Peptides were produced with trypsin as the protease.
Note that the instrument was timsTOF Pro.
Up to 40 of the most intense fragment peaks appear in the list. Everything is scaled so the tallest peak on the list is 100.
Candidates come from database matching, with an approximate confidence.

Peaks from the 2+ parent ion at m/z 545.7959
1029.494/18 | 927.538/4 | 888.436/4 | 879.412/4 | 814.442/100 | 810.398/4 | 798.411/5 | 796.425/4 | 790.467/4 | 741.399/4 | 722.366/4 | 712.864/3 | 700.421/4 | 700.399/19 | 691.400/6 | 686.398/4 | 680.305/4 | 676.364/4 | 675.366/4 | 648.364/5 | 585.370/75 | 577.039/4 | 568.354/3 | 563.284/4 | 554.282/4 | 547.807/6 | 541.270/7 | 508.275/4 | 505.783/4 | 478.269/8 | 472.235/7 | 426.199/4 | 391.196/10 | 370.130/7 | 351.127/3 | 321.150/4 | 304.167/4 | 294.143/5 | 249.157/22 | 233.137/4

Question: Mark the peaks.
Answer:
249.157: a(2)+
391.196: b(3)+
426.199: NDPV internal
568.354: y(5)-NH3+
585.370: y(5)+
700.399: y(6)+
796.425: y(7)-H2O+
798.411: b(7)-NH3+
814.442: y(7)+
927.538: y(8)+

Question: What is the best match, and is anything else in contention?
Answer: YINDPVITR (98%)